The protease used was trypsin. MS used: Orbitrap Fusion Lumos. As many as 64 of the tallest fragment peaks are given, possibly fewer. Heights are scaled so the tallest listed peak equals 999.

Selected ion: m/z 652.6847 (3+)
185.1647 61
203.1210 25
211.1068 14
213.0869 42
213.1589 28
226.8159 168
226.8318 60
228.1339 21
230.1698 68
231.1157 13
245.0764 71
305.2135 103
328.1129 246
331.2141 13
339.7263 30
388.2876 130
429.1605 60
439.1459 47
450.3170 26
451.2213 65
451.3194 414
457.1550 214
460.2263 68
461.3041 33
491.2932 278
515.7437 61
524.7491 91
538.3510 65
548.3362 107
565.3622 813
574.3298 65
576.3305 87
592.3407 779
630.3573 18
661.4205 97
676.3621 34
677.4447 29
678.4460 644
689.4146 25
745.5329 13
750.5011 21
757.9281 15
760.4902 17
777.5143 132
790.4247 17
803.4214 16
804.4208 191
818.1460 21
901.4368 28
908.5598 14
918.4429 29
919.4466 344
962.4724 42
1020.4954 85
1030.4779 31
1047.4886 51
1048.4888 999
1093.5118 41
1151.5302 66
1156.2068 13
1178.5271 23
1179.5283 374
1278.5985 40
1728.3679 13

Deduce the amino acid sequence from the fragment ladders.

With m/z 652.6847 and charge 3+, the precursor has a neutral mass of 1955.032 Da.

From the C-terminus, the y series, with water plus one proton (19.018) as its origin:
y1 451.3194: +432.3016 = K(+304.21)
y2 565.3622: +114.0428 = N
y3 678.4460: +113.0838 = L/I
y4 777.5143: +99.0683 = V
y5 908.5598: +131.0455 = M
Delta mass, final y ion to intact peptide (MH+): 1047.48 = a gap, not read here

b ladder, read from the N-terminal end, beginning with a proton (1.007):
b1 491.2932: +490.2859 = W with the terminal +304.21
b2 592.3407: +101.0475 = T
b4 804.4208: +212.0801 = a gap that could be D + P
b5 919.4466: +115.0258 = D
b6 1048.4888: +129.0422 = E
b7 1179.5283: +131.0395 = M
b8 1278.5985: +99.0702 = V
Going from the last b ion to the whole peptide (MH+ minus water): 659.43 = a gap, not read here

What the steps support is [+304.2071]-WT<gap 212.0801>DEMVLNK[+304.2071]; they leave the rest open. I and L are not distinguished.

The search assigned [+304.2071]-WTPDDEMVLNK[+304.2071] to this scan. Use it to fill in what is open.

The gap of 212.0801 is PD, calculated 212.080.
Calculated mass 1955.032 Da; observed 1955.032 Da.

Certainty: very strong, 99%
Assignments: [(185.16, "internal VL-28"), (203.12, "internal MV-28"), (213.09, "internal PD"), (213.16, "internal VL"), (228.13, "internal LN"), (231.12, "internal MV"), (245.08, "internal DE"), (305.21, "intact tag"), (328.11, "internal PDD"), (331.21, "y3-17(2+)"), (339.73, "y3(2+)"), (429.16, "internal TPDD"), (451.32, "y1"), (457.16, "internal PDDE"), (491.29, "b1"), (548.34, "y2-17"), (565.36, "y2"), (574.33, "b2-18"), (592.34, "b2"), (661.42, "y3-17"), (678.45, "y3"), (760.49, "y4-17"), (777.51, "y4"), (804.42, "b4"), (901.44, "b5-18"), (908.56, "y5"), (919.45, "b5"), (1020.50, "a6"), (1030.48, "b6-18"), (1048.49, "b6"), (1151.53, "a7"), (1179.53, "b7"), (1278.60, "b8")]